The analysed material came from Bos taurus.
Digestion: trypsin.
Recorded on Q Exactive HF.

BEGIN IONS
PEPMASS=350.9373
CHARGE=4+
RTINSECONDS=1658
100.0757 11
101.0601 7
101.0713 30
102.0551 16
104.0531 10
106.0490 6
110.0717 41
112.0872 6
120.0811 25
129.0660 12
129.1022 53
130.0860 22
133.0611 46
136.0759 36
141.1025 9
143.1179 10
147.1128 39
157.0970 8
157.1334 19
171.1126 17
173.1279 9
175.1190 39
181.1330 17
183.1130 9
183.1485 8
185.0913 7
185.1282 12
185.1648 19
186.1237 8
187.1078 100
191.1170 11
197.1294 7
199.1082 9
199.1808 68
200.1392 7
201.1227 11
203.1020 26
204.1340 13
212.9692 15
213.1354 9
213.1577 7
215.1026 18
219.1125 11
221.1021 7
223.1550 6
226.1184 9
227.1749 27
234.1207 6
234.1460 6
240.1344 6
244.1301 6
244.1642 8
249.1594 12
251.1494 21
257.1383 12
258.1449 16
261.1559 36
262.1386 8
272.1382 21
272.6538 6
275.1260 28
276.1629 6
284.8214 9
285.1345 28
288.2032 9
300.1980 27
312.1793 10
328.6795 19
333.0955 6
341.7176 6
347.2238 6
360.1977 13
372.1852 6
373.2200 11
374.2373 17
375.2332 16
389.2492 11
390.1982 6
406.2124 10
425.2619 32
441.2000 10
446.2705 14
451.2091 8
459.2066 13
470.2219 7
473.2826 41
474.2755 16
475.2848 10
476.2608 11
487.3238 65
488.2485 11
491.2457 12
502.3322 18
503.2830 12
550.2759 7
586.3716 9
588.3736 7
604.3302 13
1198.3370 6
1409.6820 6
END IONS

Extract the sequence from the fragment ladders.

The precursor m/z of 350.9373 at charge 4+ translates to a neutral mass of 1399.720 Da.

y ladder (C-terminus first), start = water + proton (19.018):
y1 147.1128: +128.0950 = K
y2 204.1340: +57.0212 = G
y3 261.1559: +57.0219 = G
y4 390.1982: +129.0423 = E
y5 503.2830: +113.0848 = L/I
y6 604.3302: +101.0472 = T
Gap between the last y ion and the whole peptide (MH+): 796.40 = a gap, not read here

b-ion series, N-terminus onward, starting at 1.007 (a proton):
b2 275.1260: +274.1187 = perhaps H + H
b4 459.2066: +184.0806 = a gap, perhaps P + S

From b 459.2066, y 604.3302 and the neutral mass: 338.20 = a gap, not read here

Putting the steps together: <274.1187><184.0806><338.20>TLEGGK. This is not a full sequence. I and L are not distinguished.

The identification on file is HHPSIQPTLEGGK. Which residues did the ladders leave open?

Gap 274.1187 -> HH (274.118)
Gap 184.0806 -> PS (184.085)
Gap 338.20 -> IQP (338.195)
Peptide mass: 1399.721 Da (calculated).

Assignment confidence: very strong, 99%
What each peak is: 101.07 = imm(Q), 102.06 = imm(E), 110.07 = imm(H), 129.10 = y1-H2O+, 130.09 = y1-NH3+, 147.11 = y1+, 186.12 = y2-H2O+, 187.11 = y2-NH3+, 204.13 = y2+, 221.10 = b4-H2O++, 234.12 = b6+++, 244.13 = y3-NH3+, 258.14 = y10++++, 261.16 = y3+, 275.13 = b2+, 372.19 = y4-H2O+, 390.20 = y4+, 441.20 = b4-H2O+, 459.21 = b4+, 503.28 = y5+, 604.33 = y6+